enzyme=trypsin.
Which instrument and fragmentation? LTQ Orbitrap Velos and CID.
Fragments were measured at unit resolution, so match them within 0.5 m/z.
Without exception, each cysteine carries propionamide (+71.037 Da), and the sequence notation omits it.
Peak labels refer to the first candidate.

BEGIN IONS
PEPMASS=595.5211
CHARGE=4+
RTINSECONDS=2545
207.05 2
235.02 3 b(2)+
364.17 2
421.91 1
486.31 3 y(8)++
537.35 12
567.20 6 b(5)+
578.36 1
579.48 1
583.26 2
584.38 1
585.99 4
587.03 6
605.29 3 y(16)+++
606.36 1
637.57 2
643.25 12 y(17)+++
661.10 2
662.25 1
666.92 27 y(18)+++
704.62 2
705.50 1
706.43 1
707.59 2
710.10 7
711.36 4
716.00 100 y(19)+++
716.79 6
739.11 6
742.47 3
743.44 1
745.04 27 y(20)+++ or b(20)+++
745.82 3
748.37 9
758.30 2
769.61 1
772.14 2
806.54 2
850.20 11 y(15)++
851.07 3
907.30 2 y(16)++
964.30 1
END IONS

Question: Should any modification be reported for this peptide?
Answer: No, nothing to report.

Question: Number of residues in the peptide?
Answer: Residues: 21.

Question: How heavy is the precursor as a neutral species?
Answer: The m/z less the proton mass (1.00728), all multiplied by 4, is 2378.055 Da.

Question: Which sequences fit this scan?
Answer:
1) FSFANNPSGHFSDEVTQHETK | 0.99

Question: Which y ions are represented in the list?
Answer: y8, y15, y16, y17, y18 and y19.

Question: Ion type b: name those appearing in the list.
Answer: b2 and b5.

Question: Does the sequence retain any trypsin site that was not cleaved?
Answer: None were missed.